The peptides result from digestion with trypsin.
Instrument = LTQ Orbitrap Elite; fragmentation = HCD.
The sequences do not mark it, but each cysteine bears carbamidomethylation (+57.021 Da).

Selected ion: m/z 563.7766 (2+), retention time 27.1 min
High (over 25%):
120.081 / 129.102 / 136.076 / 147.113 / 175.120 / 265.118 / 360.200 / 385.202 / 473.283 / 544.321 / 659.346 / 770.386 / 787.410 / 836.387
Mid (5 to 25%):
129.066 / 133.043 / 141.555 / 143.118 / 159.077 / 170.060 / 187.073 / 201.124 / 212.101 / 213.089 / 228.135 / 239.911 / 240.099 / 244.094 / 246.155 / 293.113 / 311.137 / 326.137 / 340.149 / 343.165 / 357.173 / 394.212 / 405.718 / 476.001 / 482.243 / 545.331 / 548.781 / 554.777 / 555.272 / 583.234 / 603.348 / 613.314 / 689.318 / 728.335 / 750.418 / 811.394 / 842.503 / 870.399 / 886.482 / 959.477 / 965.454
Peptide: (pyro)-QEVQDALNAR
Reliability: very high
Modifications: cyclisation to pyroglutamate on the N-terminus
Theoretical neutral mass: 1125.5415 Da
Share of listed intensity explained: 46%
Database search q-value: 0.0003
Measured neutral mass: 1125.539 Da
Peaks accounted for: 159.08 is internal-DA-CO, 175.12 is y1, 187.07 is internal-DA, 213.09 is a2, 228.14 is internal-VQ, 244.09 is internal-QD, 246.16 is y2, 340.15 is b3, 360.20 is y3, 385.20 is y7-H2O^2+, 394.21 is y7^2+, 473.28 is y4, 544.32 is y5, 554.78 is parent-H2O^2+, 555.27 is parent-NH3^2+, 583.23 is b5, 659.35 is y6, 770.39 is y7-NH3, 787.41 is y7, 886.48 is y8